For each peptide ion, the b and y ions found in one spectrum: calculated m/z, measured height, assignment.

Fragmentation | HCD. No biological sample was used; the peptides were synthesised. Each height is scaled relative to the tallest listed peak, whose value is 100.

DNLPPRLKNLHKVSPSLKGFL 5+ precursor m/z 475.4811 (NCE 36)
132.102,50 <y1>
230.077,100 <b2>
279.170,9 <y2>
336.192,2 <y3>
343.161,5 <b3>
381.231,25 <y7++>
424.747,3 <y8++>
440.214,2 <b4>
464.287,33 <y4>
474.282,1 <y9++>
476.281,21 <b12+++>
480.617,2 <y13+++>
523.315,6 <y14+++>
538.329,7 <y10++>
577.371,18 <y5>
581.341,2 <b10++>
606.859,4 <y11++>
645.395,23 <y17+++>
649.870,3 <b11++>
664.403,13 <y6>
677.746,13 <y18+++>
761.456,13 <y7>
784.470,13 <y14++>
848.488,8 <y8>
947.556,5 <y9>

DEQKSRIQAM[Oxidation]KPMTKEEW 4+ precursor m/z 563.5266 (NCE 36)
205.097,100 <y1>
245.077,73 <b2>
334.140,5 <y2>
372.685,16 <b6++>
373.135,11 <b3>
460.713,53 <y7++>
476.914,5 <b12+++>
493.257,13 <b8++>
524.760,10 <y8++>
528.775,22 <b9++>
554.276,5 <b14+++>
584.292,15 <y14+++>
591.277,20 <y4>
602.293,18 <b10++>
626.990,16 <y15+++>
639.989,7 <b16+++>
666.340,16 <b11++>
683.003,11 <b17+++>
692.325,41 <y5>
744.363,5 <b6>
780.387,6 <b13++>
823.365,28 <y6>
857.448,5 <b7>
920.418,57 <y7>
985.506,7 <b8>
1056.543,5 <b9>

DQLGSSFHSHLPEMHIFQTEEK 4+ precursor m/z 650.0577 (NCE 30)
147.113,22 <y1>
244.093,73 <b2>
276.155,6 <y2>
357.177,6 <b3>
516.261,4 <y8++>
581.782,14 <y9++>
621.633,5 <y15+++>
634.304,3 <y5>
694.829,39 <y11++>
699.667,5 <y17+++>
728.677,14 <y18+++>
747.685,100 <y19+++>
751.371,5 <y12++>
781.373,26 <y6>
785.379,67 <y20+++>
863.417,12 <y14++>
894.457,16 <y7>
931.946,6 <y15++>
1031.516,6 <y8>

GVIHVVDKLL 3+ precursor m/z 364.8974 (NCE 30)
132.102,41 <y1>
157.097,34 <b2>
245.186,27 <y2>
270.181,7 <b3>
373.281,18 <y3>
407.240,10 <b4>
412.255,100 <y7++>
468.797,29 <y8++>
488.308,17 <y4>
506.309,7 <b5>
587.376,26 <y5>
686.445,28 <y6>
720.404,2 <b7>
823.504,5 <y7>

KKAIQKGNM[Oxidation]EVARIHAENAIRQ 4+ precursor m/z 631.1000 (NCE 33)
129.102,100 <b2++>
147.076,63 <y1>
257.197,10 <b2>
303.178,3 <y2>
328.234,3 <b3>
349.240,1 <b6++>
434.772,2 <b8++>
469.744,2 <y8++>
569.377,3 <b5>
574.326,1 <b15+++>
601.342,6 <y5>
608.976,2 <y16+++>
639.855,7 <y11++>
651.674,7 <y17+++>
689.389,14 <y12++>
694.360,9 <y18+++>
730.384,3 <y6>
732.055,6 <y19+++>
753.910,11 <y13++>
755.734,41 <y20+++>
798.432,19 <y21+++>
801.421,7 <y7>
827.428,5 <y14++>
912.960,13 <y16++>
977.008,6 <y17++>
1041.037,4 <y18++>

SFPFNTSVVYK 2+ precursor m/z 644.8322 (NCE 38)
147.113,48 <y1>
235.108,20 <b2>
310.176,77 <y2>
332.160,5 <b3>
409.245,47 <y3>
508.313,16 <y4>
527.782,32 <y9++>
595.345,23 <y5>
696.393,33 <y6>
810.436,100 <y7>
957.504,83 <y8>
1054.557,40 <y9>

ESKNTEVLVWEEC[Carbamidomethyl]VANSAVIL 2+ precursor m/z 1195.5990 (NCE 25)
245.186,10 <y2>
560.267,12 <b5>
687.404,7 <y7>
689.310,17 <b6>
788.378,28 <b7>
901.463,43 <b8>
988.457,19 <b17++>
1000.531,100 <b9>
1023.975,25 <b18++>
1073.510,29 <b19++>
1130.052,11 <b20++>
1186.610,83 <b10>
1315.653,16 <b11>
1390.667,10 <y12>
1444.695,12 <b12>
1774.832,8 <b15>

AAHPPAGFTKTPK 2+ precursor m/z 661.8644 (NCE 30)
147.113,5 <y1>
244.166,26 <y2>
280.140,90 <b3>
345.213,6 <y3>
377.193,1 <b4>
473.771,5 <y9++>
522.298,42 <y10++>
540.285,2 <b11++>
590.827,17 <y11++>
946.536,19 <y9>
978.516,5 <b10>
1043.588,100 <y10>

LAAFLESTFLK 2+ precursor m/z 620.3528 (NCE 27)
147.113,8 <y1>
185.128,92 <b2>
256.166,54 <b3>
260.197,6 <y2>
403.234,22 <b4>
407.265,6 <y3>
419.239,5 <y7++>
492.774,9 <y8++>
508.313,6 <y4>
516.318,6 <b5>
528.292,8 <y9++>
563.811,2 <y10++>
595.345,24 <y5>
645.361,3 <b6>
724.388,67 <y6>
732.393,1 <b7>
833.440,1 <b8>
837.472,89 <y7>
980.509,1 <b9>
984.540,65 <y8>
1055.577,100 <y9>
1093.593,1 <b10>
1126.614,27 <y10>

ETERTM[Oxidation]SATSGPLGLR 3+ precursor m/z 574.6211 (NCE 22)
175.119,4 <y1>
231.098,5 <b2>
278.184,31 <y5++>
288.203,2 <y2>
306.695,16 <y6++>
345.224,15 <y3>
350.211,16 <y7++>
382.666,3 <b6++>
400.735,29 <y8++>
426.182,10 <b7++>
458.309,6 <y4>
461.700,23 <b8++>
479.769,2 <y10++>
512.224,29 <b9++>
516.241,2 <b4>
553.287,4 <y11++>
555.361,73 <y5>
555.740,6 <b10++>
584.251,8 <b11++>
603.811,2 <y12++>
612.383,71 <y6>
632.777,1 <b12++>
681.862,4 <y13++>
699.415,85 <y7>
746.383,10 <y14++>
764.324,4 <b6>
796.907,4 <y15++>
800.462,100 <y8>
851.356,5 <b7>
871.500,4 <y9>
922.393,18 <b8>
958.532,7 <y10>
1023.441,7 <b9>
1110.473,3 <b10>
1167.495,4 <b11>